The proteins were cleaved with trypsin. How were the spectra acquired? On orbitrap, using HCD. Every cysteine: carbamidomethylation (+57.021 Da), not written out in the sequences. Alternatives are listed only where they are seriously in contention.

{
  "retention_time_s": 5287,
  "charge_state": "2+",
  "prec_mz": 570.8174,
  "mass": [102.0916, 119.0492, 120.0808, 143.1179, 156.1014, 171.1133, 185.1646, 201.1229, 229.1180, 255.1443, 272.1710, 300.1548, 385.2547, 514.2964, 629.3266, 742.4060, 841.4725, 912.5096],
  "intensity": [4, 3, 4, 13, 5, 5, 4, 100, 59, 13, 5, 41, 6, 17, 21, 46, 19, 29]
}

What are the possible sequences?
* DIAVLDELPR (99%)

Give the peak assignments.
272.1710 is y2, 385.2547 is y3, 514.2964 is y4, 629.3266 is y5, 742.4060 is y6, 841.4725 is y7, 912.5096 is y8, 229.1180 is b2, 300.1548 is b3, 255.1443 is y2-NH3, 201.1229 is a2, 143.1179 is int(AV-CO), 171.1133 is int(AV)

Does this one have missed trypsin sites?
None were missed.